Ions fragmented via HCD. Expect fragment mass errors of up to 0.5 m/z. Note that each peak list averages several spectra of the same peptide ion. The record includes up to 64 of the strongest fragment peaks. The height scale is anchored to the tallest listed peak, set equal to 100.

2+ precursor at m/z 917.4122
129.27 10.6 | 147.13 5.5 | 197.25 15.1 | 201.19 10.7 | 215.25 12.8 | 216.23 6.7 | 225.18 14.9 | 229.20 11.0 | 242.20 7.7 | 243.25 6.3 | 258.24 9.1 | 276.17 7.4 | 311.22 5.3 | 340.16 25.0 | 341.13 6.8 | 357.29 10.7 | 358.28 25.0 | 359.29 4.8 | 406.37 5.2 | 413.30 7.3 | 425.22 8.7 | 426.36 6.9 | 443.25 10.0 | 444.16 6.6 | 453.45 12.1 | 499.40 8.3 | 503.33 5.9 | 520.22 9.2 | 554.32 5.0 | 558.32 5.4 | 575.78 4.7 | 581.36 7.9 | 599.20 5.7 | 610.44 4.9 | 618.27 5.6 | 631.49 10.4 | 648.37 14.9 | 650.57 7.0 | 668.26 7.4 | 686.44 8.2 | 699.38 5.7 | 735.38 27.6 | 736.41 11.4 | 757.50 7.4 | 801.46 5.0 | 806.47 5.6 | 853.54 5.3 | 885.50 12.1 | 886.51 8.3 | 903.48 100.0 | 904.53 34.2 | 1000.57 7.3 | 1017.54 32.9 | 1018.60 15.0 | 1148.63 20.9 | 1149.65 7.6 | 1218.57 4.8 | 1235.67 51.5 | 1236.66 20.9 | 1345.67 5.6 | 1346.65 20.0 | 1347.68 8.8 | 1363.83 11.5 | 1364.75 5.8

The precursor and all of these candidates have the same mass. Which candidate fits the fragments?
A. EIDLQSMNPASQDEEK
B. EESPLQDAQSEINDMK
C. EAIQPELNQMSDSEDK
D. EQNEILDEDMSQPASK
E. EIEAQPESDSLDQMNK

The peptide is EIDLQSMNPASQDEEK (A).

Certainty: 99%
Peaks accounted for: y1-H2O (129.27) | y1 (147.13) | a2 (215.25) | b2-H2O (225.18) | b2 (243.25) | y2-H2O (258.24) | y2 (276.17) | b3-H2O (340.16) | b3 (358.28) | b3 13C (359.29) | a4 or y8-H2O++ (443.25) | b4-H2O (453.45) | y4-NH3 (503.33) | y4 (520.22) | b5-H2O (581.36) | y11++ (618.27) | y5 (648.37) | b6 (686.44) | y6 (735.38) | y6 13C (736.41) | y7 (806.47) | y8-H2O (885.50) | y8 (903.48) | y8 13C (904.53) | y9 (1017.54) | y9 13C (1018.60) | y10 (1148.63) | y10 13C (1149.65) | y11-NH3 (1218.57) | y11 (1235.67) | y11 13C (1236.66) | y12-H2O (1345.67) | y12-NH3 (1346.65) | y12-NH3 13C (1347.68) | y12 (1363.83) | y12 13C (1364.75)